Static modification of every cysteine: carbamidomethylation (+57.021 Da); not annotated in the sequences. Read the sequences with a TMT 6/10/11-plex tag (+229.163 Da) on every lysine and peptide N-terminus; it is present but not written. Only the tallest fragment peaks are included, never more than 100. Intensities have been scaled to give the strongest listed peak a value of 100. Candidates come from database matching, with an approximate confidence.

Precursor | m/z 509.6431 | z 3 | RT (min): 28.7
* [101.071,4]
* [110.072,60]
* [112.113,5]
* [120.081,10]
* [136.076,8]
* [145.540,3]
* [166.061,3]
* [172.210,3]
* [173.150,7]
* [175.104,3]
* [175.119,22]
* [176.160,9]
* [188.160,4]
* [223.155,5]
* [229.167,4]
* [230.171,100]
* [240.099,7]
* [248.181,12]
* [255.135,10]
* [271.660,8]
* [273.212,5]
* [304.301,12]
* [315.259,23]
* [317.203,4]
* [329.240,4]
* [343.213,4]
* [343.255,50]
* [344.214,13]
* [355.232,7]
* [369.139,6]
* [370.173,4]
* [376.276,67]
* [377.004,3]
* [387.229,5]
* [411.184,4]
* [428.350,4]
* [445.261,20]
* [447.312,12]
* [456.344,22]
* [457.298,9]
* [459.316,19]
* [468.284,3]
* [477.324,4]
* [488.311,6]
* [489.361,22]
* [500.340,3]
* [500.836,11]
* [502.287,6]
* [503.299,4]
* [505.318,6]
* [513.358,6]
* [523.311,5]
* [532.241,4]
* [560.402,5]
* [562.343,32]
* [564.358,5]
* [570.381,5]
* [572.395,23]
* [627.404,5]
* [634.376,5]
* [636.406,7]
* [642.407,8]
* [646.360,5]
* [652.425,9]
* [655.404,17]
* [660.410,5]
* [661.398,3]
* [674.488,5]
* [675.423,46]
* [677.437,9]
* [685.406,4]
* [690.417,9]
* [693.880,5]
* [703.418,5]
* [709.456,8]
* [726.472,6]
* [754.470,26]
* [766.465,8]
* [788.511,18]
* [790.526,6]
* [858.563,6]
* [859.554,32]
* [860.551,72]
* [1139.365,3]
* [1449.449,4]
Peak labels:
| m/z | ion |
|---|---|
| 376.276 | y1 +K |
| 523.311 | y2 +M(ox) |
| 636.406 | y3 +L |
| 387.229 | y4++ +H |
| 317.203 | b1 +S |
| 445.261 | b2 +Q |
| 655.404 | b4 +PL |
| 754.470 | b5 +V |
| 459.316 | y2-CH4SO |
| 572.395 | y3-CH4SO |
| 709.456 | y4-CH4SO |
| 355.232 | y4-CH4SO++ |
| 627.404 | a4 |
| 726.472 | a5 |
| 488.311 | prec-CH4SO+++ |
| 101.071 | immonium Q |
| 110.072 | immonium H |
| 230.171 | whole tag |
Candidates:
* SQPLVHLM(ox)K - 99%
Modifications: oxidation on M8
Molecular formula: C63[13C]8H121N15[15N]2O17S
Calculated monoisotopic mass: 1525.9056 Da
Cleavages seen: 7 of 8
From protein: SEC24 homolog B, COPII coat complex component (Sec24b, A0ABK0LR69)
Observed mass: 1525.907 Da
Order not shown by the fragments: P3-L4

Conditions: Organism: Rattus norvegicus. enzyme=trypsin. Mass spectrometer: Q Exactive HF. Fragmentation method: HCD.